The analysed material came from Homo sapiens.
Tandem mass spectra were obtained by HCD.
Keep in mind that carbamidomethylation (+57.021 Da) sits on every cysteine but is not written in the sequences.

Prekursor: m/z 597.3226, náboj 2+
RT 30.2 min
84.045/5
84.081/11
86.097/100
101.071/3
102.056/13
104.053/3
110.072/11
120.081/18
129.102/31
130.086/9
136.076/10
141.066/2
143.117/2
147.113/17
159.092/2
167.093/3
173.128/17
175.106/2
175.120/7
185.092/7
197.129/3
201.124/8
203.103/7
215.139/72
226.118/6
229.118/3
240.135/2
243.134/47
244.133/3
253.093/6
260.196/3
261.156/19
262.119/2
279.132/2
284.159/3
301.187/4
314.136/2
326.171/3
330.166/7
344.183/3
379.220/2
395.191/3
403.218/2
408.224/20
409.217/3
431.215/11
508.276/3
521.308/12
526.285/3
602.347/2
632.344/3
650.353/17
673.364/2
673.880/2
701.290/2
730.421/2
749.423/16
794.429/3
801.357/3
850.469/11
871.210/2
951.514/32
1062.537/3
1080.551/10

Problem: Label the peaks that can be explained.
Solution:
imm. E-18 84.045
imm. K-17 84.081
imm. L/I 86.097
imm. E 102.056
imm. F 120.081
y1-18 129.102
y1-17 130.086
y1 147.113
int. TV-28 173.128
int. TT-28 175.106
int. TT-18 185.092
int. TV 201.124
int. TT 203.103
a2 215.139
int. VE 229.118
b2 243.134
y2 261.156
int. FN 262.119
b3-18 326.171
int. TVE 330.166
b3 344.183
y3 408.224
int. ETTV 431.215
y4 521.308
b5-18 526.285
y5-18 632.344
y5 650.353
y6 749.423
y7 850.469
y8 951.514
y9-18 1062.537
y9 1080.551

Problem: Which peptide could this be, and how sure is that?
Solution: LETTVEIFNK
ID confidence: near certain, 99%